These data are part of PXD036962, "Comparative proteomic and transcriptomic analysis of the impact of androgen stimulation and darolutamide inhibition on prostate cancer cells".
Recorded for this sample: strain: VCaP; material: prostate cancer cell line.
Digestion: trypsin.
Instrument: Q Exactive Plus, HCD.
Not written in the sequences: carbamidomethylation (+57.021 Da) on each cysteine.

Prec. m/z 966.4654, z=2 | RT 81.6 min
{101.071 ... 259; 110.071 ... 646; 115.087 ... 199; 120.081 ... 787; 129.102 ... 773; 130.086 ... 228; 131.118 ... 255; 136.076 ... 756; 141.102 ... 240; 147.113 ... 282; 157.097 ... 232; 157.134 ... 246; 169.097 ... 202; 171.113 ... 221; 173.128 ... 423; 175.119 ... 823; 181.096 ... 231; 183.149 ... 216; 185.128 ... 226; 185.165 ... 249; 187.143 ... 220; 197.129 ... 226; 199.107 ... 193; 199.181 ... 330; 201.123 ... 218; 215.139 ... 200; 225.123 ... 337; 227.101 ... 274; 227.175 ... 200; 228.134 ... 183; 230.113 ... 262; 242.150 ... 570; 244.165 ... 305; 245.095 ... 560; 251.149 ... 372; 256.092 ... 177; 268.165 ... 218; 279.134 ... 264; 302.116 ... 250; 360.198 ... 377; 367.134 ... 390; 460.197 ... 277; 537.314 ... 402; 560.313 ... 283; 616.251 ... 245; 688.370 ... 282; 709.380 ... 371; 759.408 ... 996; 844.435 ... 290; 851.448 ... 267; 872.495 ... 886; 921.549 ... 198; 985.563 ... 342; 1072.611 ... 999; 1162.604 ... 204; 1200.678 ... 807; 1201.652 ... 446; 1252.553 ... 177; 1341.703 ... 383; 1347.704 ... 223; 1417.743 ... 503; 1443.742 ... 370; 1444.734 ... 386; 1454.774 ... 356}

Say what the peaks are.
101.071 Q immonium, 175.119 y1, 302.116 internal PM(ox)G, 360.198 y3, 560.313 y5, 616.251 internal PM(ox)GWQ, 688.370 y6, 759.408 y7, 844.435 y15^2+, 872.495 y8, 1072.611 y10, 1200.678 y11

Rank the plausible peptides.
EDPM(ox)GWQSLLAQTVANR [almost certain]

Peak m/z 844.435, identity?
m/z 844.435 represents y15^2+, namely the last 15 residues (PMGWQSLLAQTVANR), charge 2+.

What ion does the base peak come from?
At m/z 1072.611 the ion is y10, which denotes the last 10 residues (SLLAQTVANR), charge 1+.

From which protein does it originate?
Anaphase-promoting complex subunit 1 (ANAPC1, Q9H1A4), residues 1710 to 1726.

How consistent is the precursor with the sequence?
Error -2.3 ppm vs. calculated m/z 966.4676.